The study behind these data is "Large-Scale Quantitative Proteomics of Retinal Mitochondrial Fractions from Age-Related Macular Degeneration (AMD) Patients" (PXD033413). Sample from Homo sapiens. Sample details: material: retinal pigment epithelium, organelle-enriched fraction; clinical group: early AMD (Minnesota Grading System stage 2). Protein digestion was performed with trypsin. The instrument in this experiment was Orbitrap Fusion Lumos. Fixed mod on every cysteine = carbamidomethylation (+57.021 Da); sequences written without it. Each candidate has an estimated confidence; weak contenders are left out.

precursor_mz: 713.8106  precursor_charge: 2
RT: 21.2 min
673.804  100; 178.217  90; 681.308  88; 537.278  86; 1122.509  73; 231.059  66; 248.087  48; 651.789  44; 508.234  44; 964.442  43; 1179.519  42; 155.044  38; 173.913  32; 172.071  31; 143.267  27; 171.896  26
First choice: LGTQHPESNSAGND
How sure: 90%
Could also be: n/a
Monoisotopic mass: 1425.6120 Da; Matched intensity: 44%; Bond coverage: 4 of 13; Protein's organism: Homo sapiens; Termini: one end was not made by the enzyme; Order not shown by the fragments: L1-H5, P6-N9, S10-A11, N13-D14
Peak assignments:
y2 +ND: 248.087
b5: 537.278
b9: 964.442
b11 +SA: 1122.509
b12 +G: 1179.519
y2-NH3: 231.059
int. GN: 172.071